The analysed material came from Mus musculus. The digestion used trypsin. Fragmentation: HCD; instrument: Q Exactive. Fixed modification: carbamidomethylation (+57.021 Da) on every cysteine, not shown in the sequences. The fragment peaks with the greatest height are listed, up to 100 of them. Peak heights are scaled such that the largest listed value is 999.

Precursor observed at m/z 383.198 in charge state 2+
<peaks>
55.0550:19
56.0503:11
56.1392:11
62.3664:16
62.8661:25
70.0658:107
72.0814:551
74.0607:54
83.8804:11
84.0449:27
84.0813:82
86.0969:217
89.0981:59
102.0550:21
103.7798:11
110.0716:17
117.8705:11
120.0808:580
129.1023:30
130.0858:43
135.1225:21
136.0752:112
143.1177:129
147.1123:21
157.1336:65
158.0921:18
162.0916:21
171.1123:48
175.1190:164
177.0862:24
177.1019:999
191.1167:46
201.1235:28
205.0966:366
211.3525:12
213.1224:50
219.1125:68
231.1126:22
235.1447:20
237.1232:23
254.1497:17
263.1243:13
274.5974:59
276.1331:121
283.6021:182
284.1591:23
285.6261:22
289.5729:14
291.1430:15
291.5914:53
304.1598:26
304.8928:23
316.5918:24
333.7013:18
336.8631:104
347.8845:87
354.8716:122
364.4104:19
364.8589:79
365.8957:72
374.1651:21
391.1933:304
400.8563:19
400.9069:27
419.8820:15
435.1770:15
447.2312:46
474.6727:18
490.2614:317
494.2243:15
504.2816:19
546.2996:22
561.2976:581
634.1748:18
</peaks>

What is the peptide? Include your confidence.
GFAVSER (highly likely)

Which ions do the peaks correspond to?
- 72.0814: imm V
- 84.0449: imm E-H2O
- 102.0550: imm E
- 120.0808: imm F
- 143.1177: AV-CO internal
- 158.0921: y1-NH3
- 171.1123: AV internal
- 175.1190: y1
- 177.1019: a2
- 191.1167: FA-CO internal
- 205.0966: b2
- 219.1125: FA internal
- 237.1232: y4-NH3++
- 276.1331: b3
- 304.1598: y2
- 374.1651: y3-NH3
- 391.1933: y3
- 490.2614: y4
- 561.2976: y5

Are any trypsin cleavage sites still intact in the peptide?
None were missed.

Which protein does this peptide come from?
Isochorismatase domain-containing protein 1 (Isoc1, Q91V64), residues 85 to 91.